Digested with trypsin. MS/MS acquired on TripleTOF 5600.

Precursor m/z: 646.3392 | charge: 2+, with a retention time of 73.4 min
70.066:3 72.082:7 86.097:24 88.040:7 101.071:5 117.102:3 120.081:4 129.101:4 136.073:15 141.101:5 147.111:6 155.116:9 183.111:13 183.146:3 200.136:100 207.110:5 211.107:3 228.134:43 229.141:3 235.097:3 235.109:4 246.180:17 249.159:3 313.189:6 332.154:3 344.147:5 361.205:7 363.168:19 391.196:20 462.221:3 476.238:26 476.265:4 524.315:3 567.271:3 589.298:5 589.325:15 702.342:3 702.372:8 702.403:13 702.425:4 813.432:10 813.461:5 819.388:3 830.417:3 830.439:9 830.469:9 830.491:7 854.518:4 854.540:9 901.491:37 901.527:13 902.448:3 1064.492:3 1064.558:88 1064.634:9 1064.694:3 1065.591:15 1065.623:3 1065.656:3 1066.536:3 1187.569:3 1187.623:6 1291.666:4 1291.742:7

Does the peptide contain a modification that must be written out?
The answer is no.

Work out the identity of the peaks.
[(72.082, "immonium V"), (86.097, "immonium L/I"), (88.040, "immonium D"), (101.071, "immonium Q"), (129.101, "y1-18"), (136.073, "immonium Y"), (147.111, "y1"), (200.136, "a2"), (207.110, "YA-28 internal"), (211.107, "b2-17"), (228.134, "b2"), (229.141, "b2 isotope"), (235.109, "YA internal"), (246.180, "y2"), (313.189, "AQL internal"), (344.147, "IDD internal"), (361.205, "y3"), (363.168, "YAQ internal"), (391.196, "b3"), (462.221, "b4"), (476.238, "y4"), (589.325, "y5"), (702.403, "y6"), (813.432, "y7-17"), (830.469, "y7"), (901.491, "y8"), (1064.558, "y9")]

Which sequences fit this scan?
{"NIYAQLIDDVK": "confident"}

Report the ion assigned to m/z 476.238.
m/z: 476.238 | Ion: y4 | Description: the last 4 residues (DDVK), charge 1+

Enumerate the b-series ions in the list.
b2, b3 and b4.